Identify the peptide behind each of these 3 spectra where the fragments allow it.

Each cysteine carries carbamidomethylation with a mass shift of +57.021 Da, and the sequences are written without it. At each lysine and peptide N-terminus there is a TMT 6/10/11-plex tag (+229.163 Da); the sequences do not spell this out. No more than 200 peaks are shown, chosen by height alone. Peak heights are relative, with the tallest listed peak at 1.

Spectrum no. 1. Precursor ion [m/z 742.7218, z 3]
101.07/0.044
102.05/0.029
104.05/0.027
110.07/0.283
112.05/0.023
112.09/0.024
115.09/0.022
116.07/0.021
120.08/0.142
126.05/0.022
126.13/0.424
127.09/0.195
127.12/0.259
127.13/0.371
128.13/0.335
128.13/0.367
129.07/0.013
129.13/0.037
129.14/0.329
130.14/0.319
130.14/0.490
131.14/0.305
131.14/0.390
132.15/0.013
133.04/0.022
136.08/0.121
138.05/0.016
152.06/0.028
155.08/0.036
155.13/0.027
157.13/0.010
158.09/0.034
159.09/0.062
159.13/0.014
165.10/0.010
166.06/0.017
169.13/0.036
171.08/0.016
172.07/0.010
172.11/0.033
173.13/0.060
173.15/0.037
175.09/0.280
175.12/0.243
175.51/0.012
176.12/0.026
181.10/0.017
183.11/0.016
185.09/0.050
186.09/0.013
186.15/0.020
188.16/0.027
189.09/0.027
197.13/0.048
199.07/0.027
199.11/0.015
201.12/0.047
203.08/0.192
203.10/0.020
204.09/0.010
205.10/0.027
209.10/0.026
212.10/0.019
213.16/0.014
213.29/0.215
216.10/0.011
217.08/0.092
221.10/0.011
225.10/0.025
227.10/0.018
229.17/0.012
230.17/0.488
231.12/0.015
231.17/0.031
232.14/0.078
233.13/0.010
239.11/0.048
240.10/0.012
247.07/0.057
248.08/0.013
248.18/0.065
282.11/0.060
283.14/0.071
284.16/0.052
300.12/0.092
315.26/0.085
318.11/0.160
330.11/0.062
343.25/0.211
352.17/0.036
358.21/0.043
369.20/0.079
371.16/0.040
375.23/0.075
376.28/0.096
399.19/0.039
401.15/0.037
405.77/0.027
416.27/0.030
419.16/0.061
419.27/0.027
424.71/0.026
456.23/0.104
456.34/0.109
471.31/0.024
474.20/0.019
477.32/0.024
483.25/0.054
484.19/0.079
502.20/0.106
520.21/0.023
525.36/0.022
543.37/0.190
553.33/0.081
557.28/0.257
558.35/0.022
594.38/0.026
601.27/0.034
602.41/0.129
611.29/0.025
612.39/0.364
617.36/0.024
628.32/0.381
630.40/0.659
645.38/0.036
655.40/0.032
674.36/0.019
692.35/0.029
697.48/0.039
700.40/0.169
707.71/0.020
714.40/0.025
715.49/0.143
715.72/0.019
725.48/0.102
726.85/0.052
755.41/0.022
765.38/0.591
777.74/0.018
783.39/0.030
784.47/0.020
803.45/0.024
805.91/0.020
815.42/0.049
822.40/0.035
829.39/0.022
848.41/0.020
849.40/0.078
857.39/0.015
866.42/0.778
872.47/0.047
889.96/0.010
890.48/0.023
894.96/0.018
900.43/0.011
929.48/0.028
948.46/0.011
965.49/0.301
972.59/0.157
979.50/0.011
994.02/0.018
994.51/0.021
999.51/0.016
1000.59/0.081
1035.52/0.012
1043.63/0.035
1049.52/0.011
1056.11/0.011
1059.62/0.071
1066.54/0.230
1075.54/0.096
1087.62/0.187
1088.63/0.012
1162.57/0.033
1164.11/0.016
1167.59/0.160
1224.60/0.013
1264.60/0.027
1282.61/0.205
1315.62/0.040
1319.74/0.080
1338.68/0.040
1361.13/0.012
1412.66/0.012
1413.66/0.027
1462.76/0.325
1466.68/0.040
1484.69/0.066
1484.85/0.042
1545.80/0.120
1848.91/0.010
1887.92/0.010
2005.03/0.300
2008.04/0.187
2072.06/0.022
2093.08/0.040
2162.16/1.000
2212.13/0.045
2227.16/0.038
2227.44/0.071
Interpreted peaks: 102.05 is imm E | 104.05 is imm M | 112.09 is imm R-NH3 | 126.13 is reporter | 127.12 is reporter | 127.13 is reporter | 128.13 is reporter | 128.13 is reporter | 129.13 is reporter | 129.14 is reporter | 130.14 is reporter | 130.14 is reporter | 131.14 is reporter | 131.14 is reporter | 132.15 is reporter isotope | 136.08 is imm Y | 158.09 is y1-NH3 | 175.12 is y1 | 176.12 is y1 isotope | 230.17 is tag ion | 231.17 is tag ion isotope | 358.21 is y3-NH3 | 375.23 is y3 | 419.27 is b3++ | 617.36 is y5 | 674.36 is b7++ | 700.40 is y6-CH4SO | 815.42 is y7-CH4SO | 972.59 is a4 | 1000.59 is b4 | 1059.62 is a5 | 1075.54 is y9-CH4SO | 1087.62 is b5 | 1088.63 is b5 isotope | 1162.57 is y10-CH4SO | 1412.66 is y12-CH4SO | 1462.76 is b8 | 1545.80 is b9-CH4SO
Assignment: YKSYSPYDM[Oxidation]LESIR - very likely
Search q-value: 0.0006

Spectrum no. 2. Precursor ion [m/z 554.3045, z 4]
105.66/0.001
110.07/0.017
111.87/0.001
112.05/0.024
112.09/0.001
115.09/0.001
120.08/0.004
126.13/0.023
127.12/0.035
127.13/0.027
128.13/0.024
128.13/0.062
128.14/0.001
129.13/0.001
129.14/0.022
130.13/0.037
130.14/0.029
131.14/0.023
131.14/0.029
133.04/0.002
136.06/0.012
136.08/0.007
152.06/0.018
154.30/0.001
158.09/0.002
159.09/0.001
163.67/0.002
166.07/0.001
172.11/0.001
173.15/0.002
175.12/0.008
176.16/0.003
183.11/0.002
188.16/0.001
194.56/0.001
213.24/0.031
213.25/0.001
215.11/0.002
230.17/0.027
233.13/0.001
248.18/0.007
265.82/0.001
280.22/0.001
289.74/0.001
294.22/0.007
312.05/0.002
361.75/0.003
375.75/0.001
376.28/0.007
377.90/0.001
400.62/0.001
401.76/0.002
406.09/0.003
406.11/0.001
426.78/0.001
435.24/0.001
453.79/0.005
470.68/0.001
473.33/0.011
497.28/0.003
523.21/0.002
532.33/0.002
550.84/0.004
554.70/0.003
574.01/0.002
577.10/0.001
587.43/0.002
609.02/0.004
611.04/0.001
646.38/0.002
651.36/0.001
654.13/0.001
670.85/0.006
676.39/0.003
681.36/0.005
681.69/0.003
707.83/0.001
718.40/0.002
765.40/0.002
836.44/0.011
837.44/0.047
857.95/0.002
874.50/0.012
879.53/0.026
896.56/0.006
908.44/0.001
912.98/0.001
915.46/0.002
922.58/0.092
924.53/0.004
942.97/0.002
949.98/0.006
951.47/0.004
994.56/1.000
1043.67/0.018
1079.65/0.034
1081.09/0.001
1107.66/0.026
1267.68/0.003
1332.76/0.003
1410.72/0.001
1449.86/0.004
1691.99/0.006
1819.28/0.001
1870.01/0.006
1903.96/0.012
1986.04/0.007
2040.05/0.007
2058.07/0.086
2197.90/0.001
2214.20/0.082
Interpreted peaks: 112.09 is imm R-NH3 | 120.08 is imm F | 126.13 is reporter | 127.12 is reporter | 127.13 is reporter | 128.13 is reporter | 128.13 is reporter | 128.14 is reporter | 129.13 is reporter | 129.14 is reporter | 130.13 is reporter | 130.14 is reporter | 131.14 is reporter | 131.14 is reporter | 133.04 is imm C(cam) | 158.09 is y1-NH3 | 175.12 is y1 | 215.11 is y2-NH3 | 230.17 is tag ion | 523.21 is y4 | 670.85 is y9++ | 874.50 is b4 | 1449.86 is b7 | 1691.99 is b9 | 1870.01 is y12 | 2040.05 is b12 | 2214.20 is precursor
Assignment: DGKDAFKIECMGR - toss-up

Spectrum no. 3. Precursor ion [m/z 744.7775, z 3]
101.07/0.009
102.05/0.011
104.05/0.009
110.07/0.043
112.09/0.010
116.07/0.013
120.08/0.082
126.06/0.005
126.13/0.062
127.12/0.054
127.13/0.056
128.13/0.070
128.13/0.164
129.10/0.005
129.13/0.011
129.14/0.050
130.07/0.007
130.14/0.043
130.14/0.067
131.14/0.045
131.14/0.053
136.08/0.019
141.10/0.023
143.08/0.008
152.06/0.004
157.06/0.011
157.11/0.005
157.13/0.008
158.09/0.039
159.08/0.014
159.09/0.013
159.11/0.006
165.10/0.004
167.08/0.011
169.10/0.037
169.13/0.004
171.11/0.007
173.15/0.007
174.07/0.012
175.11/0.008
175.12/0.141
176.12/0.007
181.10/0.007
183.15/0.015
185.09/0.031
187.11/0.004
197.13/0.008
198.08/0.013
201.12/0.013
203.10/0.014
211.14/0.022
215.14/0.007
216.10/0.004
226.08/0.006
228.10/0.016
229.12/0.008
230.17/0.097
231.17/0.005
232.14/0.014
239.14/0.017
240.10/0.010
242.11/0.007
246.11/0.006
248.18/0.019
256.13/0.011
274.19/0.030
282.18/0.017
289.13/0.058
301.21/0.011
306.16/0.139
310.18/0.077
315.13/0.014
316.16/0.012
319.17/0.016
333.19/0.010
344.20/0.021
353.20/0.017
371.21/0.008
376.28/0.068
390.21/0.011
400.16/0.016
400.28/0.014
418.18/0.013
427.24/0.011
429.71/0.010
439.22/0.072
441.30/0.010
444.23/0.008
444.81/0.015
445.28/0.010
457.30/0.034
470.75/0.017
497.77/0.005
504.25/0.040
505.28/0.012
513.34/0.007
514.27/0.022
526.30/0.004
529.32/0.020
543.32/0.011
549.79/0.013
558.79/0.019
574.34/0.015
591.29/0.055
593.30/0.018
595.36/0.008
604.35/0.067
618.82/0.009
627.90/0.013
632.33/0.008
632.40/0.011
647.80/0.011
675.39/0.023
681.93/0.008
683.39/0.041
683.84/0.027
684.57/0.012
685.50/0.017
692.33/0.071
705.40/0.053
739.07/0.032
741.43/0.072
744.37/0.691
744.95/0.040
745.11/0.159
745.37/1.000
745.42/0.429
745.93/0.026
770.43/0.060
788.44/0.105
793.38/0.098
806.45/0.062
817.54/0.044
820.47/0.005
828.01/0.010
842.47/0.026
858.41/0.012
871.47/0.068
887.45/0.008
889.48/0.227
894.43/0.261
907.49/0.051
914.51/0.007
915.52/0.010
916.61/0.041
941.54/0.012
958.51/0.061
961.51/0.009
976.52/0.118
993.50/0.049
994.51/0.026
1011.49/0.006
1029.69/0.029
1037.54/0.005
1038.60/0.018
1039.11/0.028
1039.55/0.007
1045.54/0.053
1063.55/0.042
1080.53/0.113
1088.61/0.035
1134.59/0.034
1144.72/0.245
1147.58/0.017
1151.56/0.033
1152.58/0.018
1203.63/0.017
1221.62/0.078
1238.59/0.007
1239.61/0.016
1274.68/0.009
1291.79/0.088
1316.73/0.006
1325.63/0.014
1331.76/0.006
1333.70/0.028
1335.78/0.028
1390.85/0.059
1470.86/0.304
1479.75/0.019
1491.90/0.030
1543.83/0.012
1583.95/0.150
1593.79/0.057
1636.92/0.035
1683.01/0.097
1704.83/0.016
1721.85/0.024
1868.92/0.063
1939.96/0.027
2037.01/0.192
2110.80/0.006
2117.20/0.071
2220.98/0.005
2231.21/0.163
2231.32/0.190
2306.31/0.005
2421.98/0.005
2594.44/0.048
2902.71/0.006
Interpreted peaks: 104.05 is imm M | 112.09 is imm R-NH3 | 120.08 is imm F | 126.13 is reporter | 127.12 is reporter | 127.13 is reporter | 128.13 is reporter | 128.13 is reporter | 129.13 is reporter | 129.14 is reporter | 130.14 is reporter | 130.14 is reporter | 131.14 is reporter | 131.14 is reporter | 157.11 is y1-H2O | 158.09 is y1-NH3 | 175.12 is y1 | 176.12 is y1 isotope | 230.17 is tag ion | 231.17 is tag ion isotope | 316.16 is y3-NH3 | 333.19 is y3 | 371.21 is y7++ | 526.30 is y5-NH3 | 543.32 is y5 | 741.43 is y7 | 817.54 is b3 | 842.47 is y8 | 916.61 is b4 | 941.54 is y9 | 1029.69 is b5 | 1088.61 is y10 | 1144.72 is b6 | 1203.63 is y11 | 1291.79 is b7 | 1316.73 is y12 | 1390.85 is b8 | 1491.90 is b9
Assignment: KVMVLDFVTPTPLGTR - near certain
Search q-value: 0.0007
Protein: Thioredoxin reductase 1, cytoplasmic (TXNRD1, Q16881)

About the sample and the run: The sample was prepared from Homo sapiens. The protease here was trypsin. Instrument used: Q Exactive HF-X. Charge deconvolution was applied to those fragments whose charge was readable.